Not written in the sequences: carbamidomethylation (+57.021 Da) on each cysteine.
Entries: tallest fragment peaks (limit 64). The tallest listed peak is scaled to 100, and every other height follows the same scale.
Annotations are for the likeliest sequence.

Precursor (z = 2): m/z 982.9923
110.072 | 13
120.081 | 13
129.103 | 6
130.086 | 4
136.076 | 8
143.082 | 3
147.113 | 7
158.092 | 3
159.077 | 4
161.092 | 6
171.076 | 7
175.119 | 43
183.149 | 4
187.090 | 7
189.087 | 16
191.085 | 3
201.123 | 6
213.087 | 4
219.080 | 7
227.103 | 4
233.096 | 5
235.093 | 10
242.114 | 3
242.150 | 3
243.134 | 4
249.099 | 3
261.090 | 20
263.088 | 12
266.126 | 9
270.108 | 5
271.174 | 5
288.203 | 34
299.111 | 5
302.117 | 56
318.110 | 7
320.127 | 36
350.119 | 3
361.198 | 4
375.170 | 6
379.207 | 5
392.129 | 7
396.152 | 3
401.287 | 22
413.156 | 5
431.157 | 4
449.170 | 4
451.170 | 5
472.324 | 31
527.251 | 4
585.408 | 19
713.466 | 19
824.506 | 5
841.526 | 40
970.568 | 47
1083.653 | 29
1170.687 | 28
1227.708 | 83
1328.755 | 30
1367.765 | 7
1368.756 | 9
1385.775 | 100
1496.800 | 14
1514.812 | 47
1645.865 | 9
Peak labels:
y1: 175.12
y2: 288.20
y3: 401.29
y4: 472.32
y5: 585.41
y6: 713.47
y7: 841.53
y8: 970.57
y9: 1083.65
y10: 1170.69
y11: 1227.71
y12: 1328.76
y13: 1385.78
y14: 1514.81
y15: 1645.87
b2: 189.09
b3: 320.13
b4: 451.17
y1-NH3: 158.09
y2-NH3: 271.17
y7-NH3: 824.51
y13-H2O: 1367.77
y13-NH3: 1368.76
y14-H2O: 1496.80
b2-H2O: 171.08
b3-H2O: 302.12
a2: 161.09
int(GT): 159.08
int(SM-CO): 191.09
int(SL): 201.12
int(SM): 219.08
int(ME-CO): 233.10
int(MM-CO): 235.09
int(QL): 242.15
int(LE): 243.13
int(ME): 261.09
int(MM): 263.09
int(MEG): 318.11
int(SMM): 350.12
int(MME): 392.13
Suggested sequence: TSMMEGTGSLEQQLAILR [99%]
Elemental formula: C81H141N23O29S2 | Backbone bonds with an ion: 16 of 17 | Measured neutral mass: 1963.970 Da

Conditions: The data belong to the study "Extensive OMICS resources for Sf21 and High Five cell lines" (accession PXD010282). Organisms in this study: Spodoptera frugiperda and Trichoplusia ni. Digest: trypsin. Fragment peaks have been charge-reduced to 1+ wherever their charge could be determined.